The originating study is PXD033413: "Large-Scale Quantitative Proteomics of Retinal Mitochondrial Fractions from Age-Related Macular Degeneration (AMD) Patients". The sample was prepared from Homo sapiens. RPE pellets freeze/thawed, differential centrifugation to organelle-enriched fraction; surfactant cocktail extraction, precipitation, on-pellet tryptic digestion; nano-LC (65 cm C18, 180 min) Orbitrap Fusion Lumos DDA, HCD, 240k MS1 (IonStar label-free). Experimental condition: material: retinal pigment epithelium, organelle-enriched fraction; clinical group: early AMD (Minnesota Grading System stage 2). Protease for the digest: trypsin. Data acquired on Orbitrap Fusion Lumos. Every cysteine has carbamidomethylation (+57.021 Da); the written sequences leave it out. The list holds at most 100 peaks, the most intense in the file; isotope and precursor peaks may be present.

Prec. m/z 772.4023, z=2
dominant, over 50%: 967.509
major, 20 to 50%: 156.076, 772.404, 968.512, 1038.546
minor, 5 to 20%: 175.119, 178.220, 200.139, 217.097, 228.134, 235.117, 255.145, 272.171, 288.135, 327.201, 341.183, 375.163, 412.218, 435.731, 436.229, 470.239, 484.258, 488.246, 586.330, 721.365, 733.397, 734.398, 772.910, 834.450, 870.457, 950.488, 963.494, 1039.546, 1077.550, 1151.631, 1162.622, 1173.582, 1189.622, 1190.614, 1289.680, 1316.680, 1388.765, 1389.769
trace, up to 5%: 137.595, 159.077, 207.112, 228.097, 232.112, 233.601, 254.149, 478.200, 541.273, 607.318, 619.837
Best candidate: FSASLAPHFNSLPR
Confidence: 99%
PTMs: none; Formula: C71H106N20O19; Theoretical neutral mass: 1542.7943 Da; Precursor error: -2.8 ppm; Backbone bonds with an ion: 9 of 13; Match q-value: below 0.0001; Source protein: Thioredoxin domain-containing protein 15 (TXNDC15, Q96J42); Precursor neutral mass: 1542.790 Da; Residues the ladder does not order: F1-A3, N10-L12
Annotation:
m/z 175.119: y1
m/z 272.171: y2
m/z 586.330: y5
m/z 733.397: y6
m/z 870.457: y7
m/z 435.731: y7²⁺
m/z 967.509: y8
m/z 484.258: y8²⁺
m/z 1038.546: y9
m/z 1151.631: y10
m/z 619.837: y11²⁺
m/z 255.145: y2-NH3
m/z 950.488: y8-NH3
m/z 217.097: b2-H2O
m/z 288.135: b3-H2O
m/z 375.163: b4-H2O
m/z 488.246: b5-H2O
m/z 207.112: a2
m/z 772.404: parent²⁺
m/z 159.077: internal SA
m/z 235.117: internal PH
m/z 412.218: internal NSLP
m/z 436.229: y7²⁺ iso1
m/z 734.398: y6 iso1
m/z 772.910: parent²⁺ iso1
m/z 968.512: y8 iso1
m/z 1039.546: y9 iso1